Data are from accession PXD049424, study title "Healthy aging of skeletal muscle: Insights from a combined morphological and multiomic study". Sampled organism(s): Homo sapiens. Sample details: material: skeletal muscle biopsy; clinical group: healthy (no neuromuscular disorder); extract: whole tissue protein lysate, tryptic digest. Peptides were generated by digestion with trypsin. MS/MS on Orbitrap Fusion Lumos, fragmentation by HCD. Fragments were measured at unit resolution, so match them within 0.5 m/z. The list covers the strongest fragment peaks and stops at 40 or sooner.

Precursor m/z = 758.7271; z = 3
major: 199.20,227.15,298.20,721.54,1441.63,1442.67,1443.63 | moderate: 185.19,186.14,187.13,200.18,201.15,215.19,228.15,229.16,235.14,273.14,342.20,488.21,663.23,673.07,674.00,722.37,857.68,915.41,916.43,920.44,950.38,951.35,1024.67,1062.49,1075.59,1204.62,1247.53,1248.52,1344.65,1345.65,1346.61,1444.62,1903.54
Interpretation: IIAYVSGKPPPTVTWNMNER picked at isotope +1
Conf.: 35%
Competing matches: IIAYVSGKPPPTVTWN[Deamidated]MNER - 5%; something unlisted - 60%
Measured neutral mass: 2273.159 Da (M+1 peak)
Identified fragments, assuming the first: a2 199.20 | b2 227.15 | b3 298.20 | y5 663.23 | y11 2+ 673.07 | y12 2+ 721.54 | y15 2+ 857.68 | y7 950.38 | y7 13C 951.35 | y10 1247.53 | y11 1344.65 | y12 1441.63